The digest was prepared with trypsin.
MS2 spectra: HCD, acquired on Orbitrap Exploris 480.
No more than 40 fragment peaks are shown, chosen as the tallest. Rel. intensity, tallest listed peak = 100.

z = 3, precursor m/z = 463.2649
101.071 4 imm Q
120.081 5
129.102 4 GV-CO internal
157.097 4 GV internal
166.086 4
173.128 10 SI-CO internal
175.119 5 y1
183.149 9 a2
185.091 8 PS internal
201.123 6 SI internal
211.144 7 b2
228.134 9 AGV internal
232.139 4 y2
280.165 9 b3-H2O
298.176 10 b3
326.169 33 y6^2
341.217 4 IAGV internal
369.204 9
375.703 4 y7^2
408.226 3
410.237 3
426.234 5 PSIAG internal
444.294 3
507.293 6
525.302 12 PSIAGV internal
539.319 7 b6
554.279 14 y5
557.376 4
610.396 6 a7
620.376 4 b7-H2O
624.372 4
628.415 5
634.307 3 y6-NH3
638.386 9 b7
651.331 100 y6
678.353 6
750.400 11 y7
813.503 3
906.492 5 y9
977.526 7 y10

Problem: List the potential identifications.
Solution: LPSIAGVVPGQHGR [secure, 99%]

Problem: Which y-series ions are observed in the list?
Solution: y1, y2, y5, y6, y7, y9 and y10.

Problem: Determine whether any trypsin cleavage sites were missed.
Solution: Missed sites: 0.

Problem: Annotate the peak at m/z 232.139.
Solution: m/z: 232.139 | Ion: y2 | Description: the last 2 residues (GR), charge 1+

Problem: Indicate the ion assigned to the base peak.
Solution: m/z 651.331 = y6; the last 6 residues (PGQHGR), charge 1+.